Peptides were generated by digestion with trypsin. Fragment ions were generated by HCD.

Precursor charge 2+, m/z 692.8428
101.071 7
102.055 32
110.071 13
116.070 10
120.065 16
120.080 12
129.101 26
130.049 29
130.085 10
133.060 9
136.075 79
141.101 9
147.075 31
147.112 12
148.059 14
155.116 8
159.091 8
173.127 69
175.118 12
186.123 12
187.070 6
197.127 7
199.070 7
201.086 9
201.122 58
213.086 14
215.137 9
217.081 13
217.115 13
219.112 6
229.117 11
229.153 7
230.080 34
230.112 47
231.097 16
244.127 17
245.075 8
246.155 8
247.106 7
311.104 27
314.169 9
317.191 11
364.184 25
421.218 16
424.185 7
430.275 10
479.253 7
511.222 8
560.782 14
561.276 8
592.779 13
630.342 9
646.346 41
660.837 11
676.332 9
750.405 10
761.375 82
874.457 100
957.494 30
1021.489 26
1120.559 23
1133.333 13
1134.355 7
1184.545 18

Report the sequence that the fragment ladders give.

The neutral mass calculated from the precursor m/z 692.8428 and charge 2+ is 1383.671 Da.

Reading from the C-terminal end, the y series starts at water plus a proton (19.018):
y1 175.118: +156.100 = R
y2 246.155: +71.037 = A
y3 317.191: +71.036 = A
y4 430.275: +113.084 = L/I
y6 646.346: +216.071 = a gap (could be D + T, or E + S, in either order)
y7 761.375: +115.029 = D
y8 874.457: +113.082 = L/I
y9 1021.489: +147.032 = M(+15.99)
y10 1184.545: +163.056 = Y
MH+ - last y ion: 200.13 = a gap (could be L/I + S, or T + V, in either order)

b ladder, starting at 1.007 for a proton, read from the N-terminus:
b2 201.122: +200.115 = a gap (could be L/I + S, or T + V, in either order)
b3 364.184: +163.062 = Y
b4 511.222: +147.038 = M(+15.99)

Putting the steps together: {200.115}YM(ox)LD{216.071}LAAR. This is not a full sequence. Each L may be isoleucine.

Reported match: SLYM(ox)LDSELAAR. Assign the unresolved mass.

SL weighs 200.116, for the gap of 200.115.
SE weighs 216.075, for the gap of 216.071.
Peptide mass: 1383.670 Da (calculated).

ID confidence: high
Peak identities: y1+ (175.118); y2+ (246.155); y3+ (317.191); y4+ (430.275); y6+ (646.346); y7+ (761.375); y8+ (874.457); y9+ (1021.489); y10+ (1184.545); y10++ (592.779); b2+ (201.122); b3+ (364.184); b4+ (511.222); y9-CH4SO+ (957.494); y10-CH4SO+ (1120.559); y10-CH4SO++ (560.782); a2+ (173.127); prec-CH4SO++ (660.837); int SE-H2O (199.070); int SE (217.081); int LD (229.117); int YM(ox) (311.104); int ELA (314.169); int LYM(ox) (424.185); Imm-E (102.055); Imm-Y (136.075)